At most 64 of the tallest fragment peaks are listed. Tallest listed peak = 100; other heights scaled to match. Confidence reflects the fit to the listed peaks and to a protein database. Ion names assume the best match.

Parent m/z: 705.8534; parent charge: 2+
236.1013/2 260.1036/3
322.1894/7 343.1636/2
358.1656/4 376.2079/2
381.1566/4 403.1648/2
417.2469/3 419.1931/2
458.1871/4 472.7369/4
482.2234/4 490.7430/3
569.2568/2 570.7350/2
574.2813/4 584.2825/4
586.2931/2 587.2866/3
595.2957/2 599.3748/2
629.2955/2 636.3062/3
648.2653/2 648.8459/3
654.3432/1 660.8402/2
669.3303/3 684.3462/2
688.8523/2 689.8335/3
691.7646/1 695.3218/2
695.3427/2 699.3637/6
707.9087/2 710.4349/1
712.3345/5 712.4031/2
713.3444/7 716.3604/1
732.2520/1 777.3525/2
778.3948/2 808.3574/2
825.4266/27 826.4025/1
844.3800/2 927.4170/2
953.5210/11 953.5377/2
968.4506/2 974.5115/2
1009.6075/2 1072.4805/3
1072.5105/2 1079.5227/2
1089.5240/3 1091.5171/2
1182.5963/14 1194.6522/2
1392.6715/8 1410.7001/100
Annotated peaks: y2 +FR at 322.1894, y4 +FD at 584.2825, y5 +Q at 712.3345, y6 +I at 825.4266, y7 +K at 953.5210, y9 +ND at 1182.5963, b3 +DLN at 343.1636, b4 +D at 458.1871, b5 +K at 586.2931, b6 +I at 699.3637, b8 +QF at 974.5115, b9 +D at 1089.5240, y5-NH3 at 695.3218, b5-NH3 at 569.2568, b9-NH3 at 1072.4805, prec at 1410.7001
Ranked matches:
1) DLNDKIQFDFR (prob. 0.99)
Calculated monoisotopic mass: 1409.6939 Da | Precursor mass error: -1.2 ppm | Explained intensity: 63% | Bond coverage: 8 of 10 | Protein match: Putative porin (SAMN05444388_11364, A0A1M5UA42) | Species: Flavobacterium johnsoniae | Precursor neutral mass: 1409.692 Da | Cleavage: one end was not made by the enzyme

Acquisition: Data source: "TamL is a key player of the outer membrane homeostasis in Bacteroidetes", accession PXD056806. Species of origin: Flavobacterium johnsoniae. Conditions of this sample: medium: CYE medium. The proteins underwent trypsin digestion. For these measurements the instrument was timsTOF Pro.